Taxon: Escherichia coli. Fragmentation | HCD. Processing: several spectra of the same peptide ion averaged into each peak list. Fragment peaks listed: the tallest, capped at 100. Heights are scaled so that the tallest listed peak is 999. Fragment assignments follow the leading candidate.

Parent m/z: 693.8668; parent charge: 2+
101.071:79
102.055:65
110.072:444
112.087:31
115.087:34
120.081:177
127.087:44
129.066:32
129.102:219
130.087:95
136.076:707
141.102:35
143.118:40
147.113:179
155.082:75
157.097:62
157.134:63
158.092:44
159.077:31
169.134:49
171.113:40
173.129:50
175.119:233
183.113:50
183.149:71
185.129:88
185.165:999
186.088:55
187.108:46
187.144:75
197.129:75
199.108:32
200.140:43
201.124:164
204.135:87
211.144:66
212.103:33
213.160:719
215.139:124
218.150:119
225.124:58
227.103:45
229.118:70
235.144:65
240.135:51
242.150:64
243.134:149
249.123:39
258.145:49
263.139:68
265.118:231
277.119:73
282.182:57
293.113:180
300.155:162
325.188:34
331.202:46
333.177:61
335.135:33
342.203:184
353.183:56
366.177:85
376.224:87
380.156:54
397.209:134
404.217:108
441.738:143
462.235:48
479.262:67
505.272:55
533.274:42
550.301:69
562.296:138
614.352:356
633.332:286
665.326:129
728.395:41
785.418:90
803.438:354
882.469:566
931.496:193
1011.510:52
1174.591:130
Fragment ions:
147.113 → y1 +K
218.150 → y2 +A
333.177 → y3 +D
404.217 → y4 +A
614.352 → y6 +PL
728.395 → y7 +N
785.418 → y8 +G
882.469 → y9 +P
441.738 → y9(2+)
1011.510 → y10 +E
213.160 → b2 +LV
376.224 → b3 +Y
505.272 → b4 +E
129.102 → y1-18
130.087 → y1-17
200.140 → y2-18
201.124 → y2-17
185.165 → a2
127.087 → int. PG-28
155.082 → int. PG
157.134 → int. LA-28
183.149 → int. PL-28
185.129 → int. LA
199.108 → int. EP-28
211.144 → int. PL
212.103 → int. NP
227.103 → int. EP
235.144 → int. VY-28
263.139 → int. VY
265.118 → int. YE-28
282.182 → int. PLA
293.113 → int. YE
300.155 → int. LAD
325.188 → int. NPL
366.177 → int. PGNP
397.209 → int. PLAD
479.262 → int. PGNPL
550.301 → int. PGNPLA
102.055 → immonium E
136.076 → immonium Y
Candidate sequences:
1) LVYEPGNPLADAK (confident, 99%)
Molecular formula: C63H99N15O20
Monoisotopic mass: 1385.7191 Da
Bonds covered: 10 of 12
From protein: Flagellar basal-body rod protein FlgC (flgC, P0ABX2)
Order not shown by the fragments: L1-V2, P8-L9